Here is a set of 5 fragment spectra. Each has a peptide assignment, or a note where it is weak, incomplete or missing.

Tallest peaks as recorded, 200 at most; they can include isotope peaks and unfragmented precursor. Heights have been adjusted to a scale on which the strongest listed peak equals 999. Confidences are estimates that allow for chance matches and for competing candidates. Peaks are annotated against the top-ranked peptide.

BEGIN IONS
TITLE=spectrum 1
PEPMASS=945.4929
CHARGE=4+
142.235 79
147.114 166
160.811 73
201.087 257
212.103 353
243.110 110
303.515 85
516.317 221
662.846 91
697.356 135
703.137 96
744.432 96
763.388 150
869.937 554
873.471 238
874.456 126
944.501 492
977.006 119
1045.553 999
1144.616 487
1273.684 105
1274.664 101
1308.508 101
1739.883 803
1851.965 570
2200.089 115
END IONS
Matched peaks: 147.114 (y1 +K), 516.317 (y5), 744.432 (y7 +EV), 873.471 (y8 +E), 1045.553 (y10 +TA), 1144.616 (y11 +V), 1273.684 (y12 +E), 662.846 (b13 2+), 869.937 (b17 2+), 1851.965 (b18 +L), 1739.883 (y16-H2O), 697.356 (b14-H2O 2+), 201.087 (AE internal), 212.103 (PN internal), 243.110 (NQ internal)
Candidates, best first:
1. LN[Deamidated]GGAM[Oxidation]RVPTPNVSLVDLVAELNQEVTAEEVNAALK | 70%
2. LNGGAM[Oxidation]RVPTPN[Deamidated]VSLVDLVAELNQEVTAEEVNAALK | 5%
Neutral mass: 3777.942 Da

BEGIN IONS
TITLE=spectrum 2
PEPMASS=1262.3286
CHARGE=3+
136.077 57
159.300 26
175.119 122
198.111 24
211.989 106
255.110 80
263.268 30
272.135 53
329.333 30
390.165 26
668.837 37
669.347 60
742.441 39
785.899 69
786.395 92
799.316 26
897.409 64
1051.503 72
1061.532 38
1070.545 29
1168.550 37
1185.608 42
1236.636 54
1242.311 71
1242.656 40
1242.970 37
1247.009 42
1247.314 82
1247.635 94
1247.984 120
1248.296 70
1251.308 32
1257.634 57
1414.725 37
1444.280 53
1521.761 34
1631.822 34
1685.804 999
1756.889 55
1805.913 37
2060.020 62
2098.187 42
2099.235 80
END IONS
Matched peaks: 175.119 (y1 +R), 742.441 (y6), 1414.725 (y12), 2098.187 (y19), 272.135 (b2 +DR), 897.409 (b7), 668.837 (b11 2+), 785.899 (b13 2+ +PH), 1685.804 (b14 +D), 255.110 (b2-NH3), 1070.545 (b19-NH3 2+), 136.077 (imm(Y)), 786.395 (b13 2+ isotope)
Candidates, best first:
1. DRVYFSEVSPRPHDTGLVTLVTQNLSEFALHVR picked at isotope +2 | 85%
Protein: Formate-dependent phosphoribosylglycinamide formyltransferase (purT, P39771) | Neutral mass: 3783.964 Da (M+2 peak)

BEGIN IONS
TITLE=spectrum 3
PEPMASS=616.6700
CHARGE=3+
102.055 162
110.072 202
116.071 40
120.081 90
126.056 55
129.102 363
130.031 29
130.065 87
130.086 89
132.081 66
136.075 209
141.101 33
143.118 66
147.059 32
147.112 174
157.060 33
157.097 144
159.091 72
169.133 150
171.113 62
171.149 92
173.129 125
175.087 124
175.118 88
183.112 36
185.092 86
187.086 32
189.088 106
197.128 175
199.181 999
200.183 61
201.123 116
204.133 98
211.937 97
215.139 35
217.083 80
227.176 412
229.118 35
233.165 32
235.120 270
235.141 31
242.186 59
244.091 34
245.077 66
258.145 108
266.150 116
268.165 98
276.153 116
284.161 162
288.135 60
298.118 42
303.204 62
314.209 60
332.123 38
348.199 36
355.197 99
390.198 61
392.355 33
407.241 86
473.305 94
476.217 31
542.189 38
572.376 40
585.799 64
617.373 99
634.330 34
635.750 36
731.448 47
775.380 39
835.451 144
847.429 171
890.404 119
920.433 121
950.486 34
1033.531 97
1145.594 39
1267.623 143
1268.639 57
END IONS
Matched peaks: 147.112 (y1 +K), 276.153 (y2 +E), 920.433 (y7), 1033.531 (y8 +L), 585.799 (y9 2+ +H), 1267.623 (y10 +P), 634.330 (y10 2+), 227.176 (b2 +LL), 314.209 (b3 +S), 129.102 (y1-H2O), 130.086 (y1-NH3), 258.145 (y2-H2O), 199.181 (a2), 266.150 (SPV-H2O internal), 268.165 (PVA internal), 284.161 (SPV internal), 355.197 (SPVA internal), 102.055 (imm(E)), 110.072 (imm(H)), 159.091 (imm(W)), 200.183 (a2 isotope)
Candidates, best first:
1. LLSPVAPHLAEELW[Oxidation]EK | 70%
Neutral mass: 1846.988 Da

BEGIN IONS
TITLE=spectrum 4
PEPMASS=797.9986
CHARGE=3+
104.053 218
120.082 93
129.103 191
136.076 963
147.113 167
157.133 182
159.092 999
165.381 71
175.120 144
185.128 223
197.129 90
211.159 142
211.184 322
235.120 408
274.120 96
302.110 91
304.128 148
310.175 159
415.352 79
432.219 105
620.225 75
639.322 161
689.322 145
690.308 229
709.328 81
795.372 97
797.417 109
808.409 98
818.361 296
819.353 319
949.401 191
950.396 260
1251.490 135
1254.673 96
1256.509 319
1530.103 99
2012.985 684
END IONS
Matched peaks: 175.120 (y1 +R), 432.219 (y3 +QE), 690.308 (y5 +Q[Deamidated]E), 819.353 (y6 +E), 950.396 (y7 +M), 1251.490 (y9 +DW), 795.372 (b8), 1256.509 (b12), 104.053 (imm(M)), 159.092 (imm(W))
Candidates, best first:
1. IGETHEGASQMDWMEQ[Deamidated]EQER | 75%
2. IGETHEGASQMDWMEQEQ[Deamidated]ER | 5%
Protein: Elongation factor G (fusA, P80868) | Neutral mass: 2390.974 Da

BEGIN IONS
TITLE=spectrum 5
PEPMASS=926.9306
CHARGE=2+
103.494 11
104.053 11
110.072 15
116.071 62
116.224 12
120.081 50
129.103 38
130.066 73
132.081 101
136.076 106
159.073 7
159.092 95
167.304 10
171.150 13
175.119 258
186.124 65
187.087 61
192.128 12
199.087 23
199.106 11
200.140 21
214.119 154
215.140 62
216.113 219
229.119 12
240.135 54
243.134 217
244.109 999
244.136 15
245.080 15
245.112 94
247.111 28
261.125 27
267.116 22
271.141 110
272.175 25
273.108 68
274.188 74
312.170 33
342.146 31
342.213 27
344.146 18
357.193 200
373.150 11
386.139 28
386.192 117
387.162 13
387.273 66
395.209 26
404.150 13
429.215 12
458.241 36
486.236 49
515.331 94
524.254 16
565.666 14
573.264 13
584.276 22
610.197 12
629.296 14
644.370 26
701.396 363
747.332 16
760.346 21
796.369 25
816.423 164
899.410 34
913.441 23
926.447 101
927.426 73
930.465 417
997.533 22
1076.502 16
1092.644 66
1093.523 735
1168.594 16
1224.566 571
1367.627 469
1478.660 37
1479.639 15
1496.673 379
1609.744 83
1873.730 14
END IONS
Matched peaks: 175.119 (y1 +R), 274.188 (y2 +V), 387.273 (y3 +L), 515.331 (y4 +Q), 644.370 (y5 +E), 701.396 (y6 +G), 816.423 (y7 +D), 930.465 (y8 +N), 1093.523 (y9 +Y), 1224.566 (y10 +M), 1367.627 (y11 +E[Methyl]), 1496.673 (y12 +E), 1609.744 (y13 +L), 244.109 (b2 +GW), 357.193 (b3 +L), 486.236 (b4 +E), 629.296 (b5 +E[Methyl]), 913.441 (y8-NH3), 1076.502 (y9-NH3), 1478.660 (y12-H2O), 1479.639 (y12-NH3), 796.369 (y13-H2O 2+), 216.113 (a2), 458.241 (a4), 215.140 (LE-CO internal), 243.134 (LE internal), 245.112 (EE[Methyl]-CO internal), 273.108 (EE[Methyl] internal), 386.139 (EE[Methyl]M-H2O internal), 386.192 (LEE[Methyl] internal), 404.150 (EE[Methyl]M internal), 429.215 (WLE internal), 104.053 (imm(M)), 136.076 (imm(Y)), 159.092 (imm(W)), 244.136 (LE internal isotope)
Candidates, best first:
1. GWLEE[Methyl]MYNDGEQLVR | 90%
Protein: Sporulation-control protein spo0M (spo0M, P71088) | Neutral mass: 1851.847 Da

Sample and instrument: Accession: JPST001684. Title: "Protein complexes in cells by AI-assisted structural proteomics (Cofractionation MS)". This one is from Bacillus subtilis subsp. subtilis str. 168. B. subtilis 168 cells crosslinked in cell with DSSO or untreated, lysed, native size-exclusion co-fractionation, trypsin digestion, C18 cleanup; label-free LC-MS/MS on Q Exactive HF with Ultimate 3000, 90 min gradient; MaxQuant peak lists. Digestion enzyme: trypsin.